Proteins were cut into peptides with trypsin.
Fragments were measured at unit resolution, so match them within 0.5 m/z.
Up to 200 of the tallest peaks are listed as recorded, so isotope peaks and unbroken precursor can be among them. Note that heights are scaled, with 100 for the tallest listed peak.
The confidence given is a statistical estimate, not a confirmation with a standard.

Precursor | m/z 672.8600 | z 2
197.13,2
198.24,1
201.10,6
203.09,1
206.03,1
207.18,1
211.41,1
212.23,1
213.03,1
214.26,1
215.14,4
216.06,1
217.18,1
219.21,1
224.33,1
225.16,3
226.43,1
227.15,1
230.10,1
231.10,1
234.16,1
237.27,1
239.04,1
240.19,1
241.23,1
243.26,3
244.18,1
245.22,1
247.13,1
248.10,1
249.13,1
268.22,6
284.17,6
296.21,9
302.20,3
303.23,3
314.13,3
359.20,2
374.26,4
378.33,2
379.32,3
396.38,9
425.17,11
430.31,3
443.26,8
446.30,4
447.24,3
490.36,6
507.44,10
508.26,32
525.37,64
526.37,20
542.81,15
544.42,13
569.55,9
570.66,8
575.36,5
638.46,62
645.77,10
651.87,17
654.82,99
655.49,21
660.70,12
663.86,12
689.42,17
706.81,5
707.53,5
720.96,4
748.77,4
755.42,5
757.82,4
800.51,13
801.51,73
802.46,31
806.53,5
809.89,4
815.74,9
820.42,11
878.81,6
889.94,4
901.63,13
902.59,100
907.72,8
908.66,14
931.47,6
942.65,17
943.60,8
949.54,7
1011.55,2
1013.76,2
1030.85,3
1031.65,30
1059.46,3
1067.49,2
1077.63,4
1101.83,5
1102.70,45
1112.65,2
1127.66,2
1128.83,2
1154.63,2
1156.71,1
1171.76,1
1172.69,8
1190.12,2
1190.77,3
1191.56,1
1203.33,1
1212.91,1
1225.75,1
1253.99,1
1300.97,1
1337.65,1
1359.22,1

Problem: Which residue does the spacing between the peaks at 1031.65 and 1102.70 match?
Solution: Delta = 71.05; match: alanine (A) (residue mass 71.04).

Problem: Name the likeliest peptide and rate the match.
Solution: ELAETYIEQLK[+8.0142]
Confidence: 99%

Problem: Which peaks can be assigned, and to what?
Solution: 215.14 is a2, 225.16 is b2-H2O, 243.26 is b2, 268.22 is y2, 296.21 is b3-H2O, 314.13 is b3, 378.33 is y3-H2O, 379.32 is y3-NH3, 396.38 is y3, 425.17 is b4-H2O, 443.26 is b4, 507.44 is y4-H2O or y8-H2O(2+), 525.37 is y4, 526.37 is y4 M+1, 542.81 is y9-H2O(2+), 544.42 is b5, 638.46 is y5, 663.86 is prec-H2O(2+), 689.42 is b6-H2O, 707.53 is b6, 801.51 is y6, 802.46 is y6 M+1, 820.42 is b7, 902.59 is y7, 931.47 is b8-H2O, 949.54 is b8, 1031.65 is y8, 1077.63 is b9, 1102.70 is y9, 1172.69 is b10-H2O, 1190.77 is b10

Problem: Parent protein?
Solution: Peptide methionine sulfoxide reductase MsrA 1 (msrA1, P0A081), residues 108 to 118.

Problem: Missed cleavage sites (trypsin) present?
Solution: Missed sites: 0.

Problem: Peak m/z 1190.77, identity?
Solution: Assignment for m/z 1190.77: b10, i.e. the first 10 residues (ELAETYIEQL), charge 1+.

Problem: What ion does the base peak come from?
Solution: Ion y7 is the peak at m/z 902.59: the last 7 residues (TYIEQLK), charge 1+.